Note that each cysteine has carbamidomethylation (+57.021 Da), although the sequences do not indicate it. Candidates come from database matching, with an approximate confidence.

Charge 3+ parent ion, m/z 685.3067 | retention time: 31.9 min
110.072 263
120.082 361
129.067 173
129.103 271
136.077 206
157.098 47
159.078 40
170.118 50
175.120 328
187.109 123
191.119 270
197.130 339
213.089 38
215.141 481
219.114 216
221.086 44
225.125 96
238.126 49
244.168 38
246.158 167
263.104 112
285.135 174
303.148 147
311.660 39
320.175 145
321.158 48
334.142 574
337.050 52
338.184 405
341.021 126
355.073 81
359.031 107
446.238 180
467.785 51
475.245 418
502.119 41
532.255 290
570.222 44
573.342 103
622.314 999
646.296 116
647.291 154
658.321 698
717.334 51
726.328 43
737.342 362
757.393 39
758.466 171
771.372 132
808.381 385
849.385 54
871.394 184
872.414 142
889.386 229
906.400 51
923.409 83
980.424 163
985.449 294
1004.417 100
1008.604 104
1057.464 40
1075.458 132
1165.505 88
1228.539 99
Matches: {"EIDYRPDGGAGDADFHYR": "confident, 99%"}
Elemental formula: C89H124N26O31
Calculated monoisotopic mass: 2052.8926 Da
Precursor error: +2.8 ppm
Matched intensity: 61%
Bond coverage: 10 of 17
Neutral mass: 2052.898 Da
Order not fixed by the main ion series: E1-I2, D3-D7, G8-A10
Ions assigned: immonium H 110.07, immonium F 120.08, int. GA 129.07, immonium Y 136.08, y1 175.12, int. PD 213.09, a2 215.14, b2-H2O 225.13, y3²⁺ 238.13, int. DF 263.10, int. FH 285.14, y4-NH3²⁺ 303.15, y4²⁺ 311.66, y2-H2O 320.18, y2-NH3 321.16, int. ADF 334.14, y2 338.18, y3 475.25, int. DYRP 532.26, y4 622.31, y5 737.34, y6 808.38, b7-H2O 871.39, y16²⁺ 906.40, y7 923.41, y8 980.42, b9-H2O 985.45, b10-NH3 1057.46, y11 1165.51, b12-H2O 1228.54

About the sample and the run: Biological source: Homo sapiens. Acquired with HCD fragmentation.